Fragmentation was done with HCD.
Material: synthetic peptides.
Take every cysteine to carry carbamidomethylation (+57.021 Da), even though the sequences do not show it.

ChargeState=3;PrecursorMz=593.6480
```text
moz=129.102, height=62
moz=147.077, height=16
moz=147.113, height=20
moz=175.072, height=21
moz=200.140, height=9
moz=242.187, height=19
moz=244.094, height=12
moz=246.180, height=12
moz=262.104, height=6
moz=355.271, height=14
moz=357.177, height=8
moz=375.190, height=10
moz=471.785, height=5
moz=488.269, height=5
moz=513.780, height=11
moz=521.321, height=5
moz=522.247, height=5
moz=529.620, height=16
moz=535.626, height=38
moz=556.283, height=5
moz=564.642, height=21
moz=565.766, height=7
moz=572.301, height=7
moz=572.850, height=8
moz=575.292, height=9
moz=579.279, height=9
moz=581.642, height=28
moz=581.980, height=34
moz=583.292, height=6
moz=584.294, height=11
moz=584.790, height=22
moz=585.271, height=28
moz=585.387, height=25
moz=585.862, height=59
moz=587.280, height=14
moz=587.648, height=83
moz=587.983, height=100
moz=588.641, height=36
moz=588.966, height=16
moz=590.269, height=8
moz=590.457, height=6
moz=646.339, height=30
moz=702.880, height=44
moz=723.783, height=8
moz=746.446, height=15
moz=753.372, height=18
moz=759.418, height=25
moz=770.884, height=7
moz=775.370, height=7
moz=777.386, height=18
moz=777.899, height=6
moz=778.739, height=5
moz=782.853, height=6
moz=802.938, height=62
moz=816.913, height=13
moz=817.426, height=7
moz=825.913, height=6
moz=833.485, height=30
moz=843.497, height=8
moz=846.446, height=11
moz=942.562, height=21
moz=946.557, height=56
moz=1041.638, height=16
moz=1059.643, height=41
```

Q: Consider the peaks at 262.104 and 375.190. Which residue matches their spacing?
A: Peak-to-peak difference 113.086; matches leucine or isoleucine (L/I), residue mass 113.084.

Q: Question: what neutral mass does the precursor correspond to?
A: (m/z − 1.00728) × 3 = 1777.922 Da.

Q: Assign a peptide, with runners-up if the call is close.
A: SSSLIQHWRIHTGEK (high, 99%)

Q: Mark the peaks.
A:
- y1, 147.113
- y8++, 513.780
- y10++, 646.339
- y11++, 702.880
- y12++, 759.418
- y13++, 802.938
- y13+++, 535.626
- y14++, 846.446
- y14+++, 564.642
- b2, 175.072
- b3, 262.104
- b4, 375.190
- b5, 488.269
- b14++, 816.913
- y1-H2O, 129.102
- b3-H2O, 244.094
- b4-H2O, 357.177
- a2, 147.077
- p-H2O+++, 587.648
- p-NH3+++, 587.983